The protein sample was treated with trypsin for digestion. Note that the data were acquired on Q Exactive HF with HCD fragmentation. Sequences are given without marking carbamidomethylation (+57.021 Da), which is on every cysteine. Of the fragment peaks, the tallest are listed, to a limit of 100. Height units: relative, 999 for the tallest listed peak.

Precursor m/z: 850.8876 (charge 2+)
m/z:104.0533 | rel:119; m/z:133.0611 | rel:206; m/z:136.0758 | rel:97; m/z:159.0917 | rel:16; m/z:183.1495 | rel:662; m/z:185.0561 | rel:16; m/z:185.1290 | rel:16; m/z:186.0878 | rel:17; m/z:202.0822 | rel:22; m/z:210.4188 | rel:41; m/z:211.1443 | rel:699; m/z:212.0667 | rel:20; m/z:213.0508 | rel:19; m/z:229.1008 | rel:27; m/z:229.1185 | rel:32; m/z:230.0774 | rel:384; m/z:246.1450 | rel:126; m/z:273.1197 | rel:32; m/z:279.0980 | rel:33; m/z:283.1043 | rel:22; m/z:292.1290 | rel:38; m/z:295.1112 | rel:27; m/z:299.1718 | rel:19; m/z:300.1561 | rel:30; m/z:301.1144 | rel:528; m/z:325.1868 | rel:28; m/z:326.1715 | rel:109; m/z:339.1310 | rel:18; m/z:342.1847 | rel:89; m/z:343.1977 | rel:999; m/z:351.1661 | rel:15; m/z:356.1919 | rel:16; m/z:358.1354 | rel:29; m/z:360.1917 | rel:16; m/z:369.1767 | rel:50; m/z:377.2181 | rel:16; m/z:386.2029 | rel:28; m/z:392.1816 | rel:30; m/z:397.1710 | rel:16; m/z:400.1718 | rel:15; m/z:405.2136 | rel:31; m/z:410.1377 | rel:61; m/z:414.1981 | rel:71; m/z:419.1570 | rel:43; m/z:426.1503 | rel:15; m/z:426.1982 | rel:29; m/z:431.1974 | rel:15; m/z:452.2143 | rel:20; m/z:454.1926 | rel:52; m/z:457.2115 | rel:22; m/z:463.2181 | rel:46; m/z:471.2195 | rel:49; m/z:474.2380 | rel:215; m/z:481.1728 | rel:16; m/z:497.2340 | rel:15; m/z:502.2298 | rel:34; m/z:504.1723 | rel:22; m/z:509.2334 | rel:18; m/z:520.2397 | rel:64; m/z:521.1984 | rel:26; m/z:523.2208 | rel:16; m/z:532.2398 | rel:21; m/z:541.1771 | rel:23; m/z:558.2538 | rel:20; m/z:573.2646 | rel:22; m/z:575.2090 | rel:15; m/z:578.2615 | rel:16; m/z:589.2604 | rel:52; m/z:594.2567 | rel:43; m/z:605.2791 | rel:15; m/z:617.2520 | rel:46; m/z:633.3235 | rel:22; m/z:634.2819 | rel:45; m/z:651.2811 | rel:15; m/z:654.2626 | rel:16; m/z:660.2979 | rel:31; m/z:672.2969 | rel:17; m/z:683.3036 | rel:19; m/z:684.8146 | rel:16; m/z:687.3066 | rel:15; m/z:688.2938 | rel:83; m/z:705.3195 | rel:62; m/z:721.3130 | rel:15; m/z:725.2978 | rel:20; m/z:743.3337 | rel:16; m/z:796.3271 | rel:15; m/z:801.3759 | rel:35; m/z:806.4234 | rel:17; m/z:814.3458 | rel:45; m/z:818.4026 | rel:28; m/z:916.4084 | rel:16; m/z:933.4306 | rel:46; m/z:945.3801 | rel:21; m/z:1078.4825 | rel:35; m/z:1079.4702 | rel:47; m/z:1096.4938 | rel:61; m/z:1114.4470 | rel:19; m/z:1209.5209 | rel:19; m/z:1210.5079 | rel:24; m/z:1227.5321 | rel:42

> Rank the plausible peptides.
* DNAIGYALDYMMPIN - secure

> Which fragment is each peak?
immonium M = 104.0533 | y1 = 133.0611 | immonium Y = 136.0758 | PI-CO internal = 183.1495 | AI internal = 185.1290 | NA internal = 186.0878 | a2 = 202.0822 | PI internal = 211.1443 | b2-H2O = 212.0667 | b2-NH3 = 213.0508 | MP internal = 229.1008 | y2-NH3 = 229.1185 | b2 = 230.0774 | y2 = 246.1450 | a3 = 273.1197 | DY internal = 279.0980 | b3-H2O = 283.1043 | GYA internal = 292.1290 | YM internal = 295.1112 | NAI internal = 299.1718 | ALD internal = 300.1561 | b3 = 301.1144 | y3-H2O = 325.1868 | y3-NH3 = 326.1715 | MPI internal = 342.1847 | y3 = 343.1977 | NAIG internal = 356.1919 | a4 = 386.2029 | LDY internal = 392.1816 | b4-NH3 = 397.1710 | AIGY internal = 405.2136 | DYM internal = 410.1377 | b4 = 414.1981 | YMM internal = 426.1503 | b5-NH3 = 454.1926 | y4-NH3 = 457.2115 | YALD internal = 463.2181 | b5 = 471.2195 | y4 = 474.2380 | LDYM internal = 523.2208 | DYMM internal = 541.1771 | y5 = 605.2791 | b6-NH3 = 617.2520 | b6 = 634.2819 | b7-H2O = 687.3066 | b7-NH3 = 688.2938 | b7 = 705.3195 | b8-NH3 = 801.3759 | b8 = 818.4026 | b9-NH3 = 916.4084 | b9 = 933.4306 | b10-H2O = 1078.4825 | b10-NH3 = 1079.4702 | b10 = 1096.4938 | b11-H2O = 1209.5209 | b11-NH3 = 1210.5079 | b11 = 1227.5321

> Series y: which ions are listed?
y1, y2, y3, y4 and y5.

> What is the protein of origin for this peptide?
Hemicentin-1-like (LOC116297261, A0A6P8I0R0, Actinia tenebrosa), residues 685 to 699.